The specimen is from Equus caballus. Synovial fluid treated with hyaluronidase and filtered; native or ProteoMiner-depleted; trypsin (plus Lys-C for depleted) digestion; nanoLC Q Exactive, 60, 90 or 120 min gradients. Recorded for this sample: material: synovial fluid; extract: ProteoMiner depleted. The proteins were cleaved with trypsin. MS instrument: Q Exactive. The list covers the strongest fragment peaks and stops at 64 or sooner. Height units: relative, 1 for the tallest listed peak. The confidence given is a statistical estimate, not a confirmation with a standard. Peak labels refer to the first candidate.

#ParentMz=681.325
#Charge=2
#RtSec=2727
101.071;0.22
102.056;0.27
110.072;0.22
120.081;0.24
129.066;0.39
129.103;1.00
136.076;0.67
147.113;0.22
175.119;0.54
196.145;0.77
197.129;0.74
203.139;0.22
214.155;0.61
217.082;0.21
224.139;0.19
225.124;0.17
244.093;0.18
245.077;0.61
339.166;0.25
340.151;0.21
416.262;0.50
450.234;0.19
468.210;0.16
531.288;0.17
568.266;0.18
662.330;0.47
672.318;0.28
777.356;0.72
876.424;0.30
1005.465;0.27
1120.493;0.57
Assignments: 175.119 [y1] | 416.262 [y3] | 531.288 [y4] | 662.330 [y5] | 777.356 [y6] | 876.424 [y7] | 1005.465 [y8] | 1120.493 [y9] | 224.139 [b2-H2O] | 225.124 [b2-NH3] | 339.166 [b3-H2O] | 340.151 [b3-NH3] | 468.210 [b4-H2O] | 568.266 [b5-NH3] | 101.071 [a1] | 214.155 [a2] | 672.318 [parent-H2O++] | 217.082 [int(DE-CO)] | 245.077 [int(DE)] | 102.056 [immonium E]
Putative IDs:
1) QIDEVDMDLQR - firm
Chemical formula: C55H92N16O22S | Monoisotopic mass: 1360.6293 Da | Explained intensity: 59% | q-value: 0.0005 | Protein match: Apolipoprotein B (APOB, A0A3Q2HRX3) | Location: 4110-4120 | Order not shown by the fragments: Q1-I2, L9-Q10